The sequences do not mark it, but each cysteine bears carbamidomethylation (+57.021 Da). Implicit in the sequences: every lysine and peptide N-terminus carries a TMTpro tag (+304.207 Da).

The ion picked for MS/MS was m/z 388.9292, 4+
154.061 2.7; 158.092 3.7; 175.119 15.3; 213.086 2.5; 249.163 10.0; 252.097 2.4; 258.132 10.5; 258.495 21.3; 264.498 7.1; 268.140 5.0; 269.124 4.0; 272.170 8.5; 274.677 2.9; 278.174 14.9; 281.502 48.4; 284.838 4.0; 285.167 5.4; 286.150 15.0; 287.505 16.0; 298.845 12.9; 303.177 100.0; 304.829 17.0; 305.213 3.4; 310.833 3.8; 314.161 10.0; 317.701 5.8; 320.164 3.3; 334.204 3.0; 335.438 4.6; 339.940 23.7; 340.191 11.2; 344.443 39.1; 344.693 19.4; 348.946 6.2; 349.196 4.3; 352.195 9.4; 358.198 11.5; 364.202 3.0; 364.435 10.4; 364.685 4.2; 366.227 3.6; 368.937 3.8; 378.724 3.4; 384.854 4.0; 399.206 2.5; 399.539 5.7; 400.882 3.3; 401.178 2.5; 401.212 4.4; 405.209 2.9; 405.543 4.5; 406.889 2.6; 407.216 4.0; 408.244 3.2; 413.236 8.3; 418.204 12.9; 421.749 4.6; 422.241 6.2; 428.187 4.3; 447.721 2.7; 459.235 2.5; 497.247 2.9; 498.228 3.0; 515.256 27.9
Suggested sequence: SRS(+79.97)RS(+79.97)PDQR, probability 60%; S(+79.97)RSRS(+79.97)PDQR, probability 30%; S(+79.97)RS(+79.97)RSPDQR, probability 5%
The site of the modification is ambiguous.
Source protein: Tight junction protein 1 (TJP1, Q07157)
Protein positions: 311-319
Fragment assignments, taking the likeliest candidate: y1-17 (158.092) | y1 (175.119) | y4^2 (258.132) | b2^2 (274.677) | y2-18 (285.167) | y2-17 (286.150) | y2 (303.177) | whole tag (305.213) | p-98^4 (364.435) | p-98^4 iso1 (364.685) | y3-17 (401.178) | y3 (418.204) | y4-18 (497.247) | y4-17 (498.228) | y4 (515.256)

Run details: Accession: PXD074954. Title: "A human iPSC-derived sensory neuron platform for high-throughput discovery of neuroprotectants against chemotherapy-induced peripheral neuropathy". The sample analysed here came from Homo sapiens. Sample details: run type: fraction series; extract: Fe-NTA phosphopeptide enrichment; fraction: 17. Protein cleavage by trypsin. Fragmentation: HCD; instrument: Orbitrap Ascend.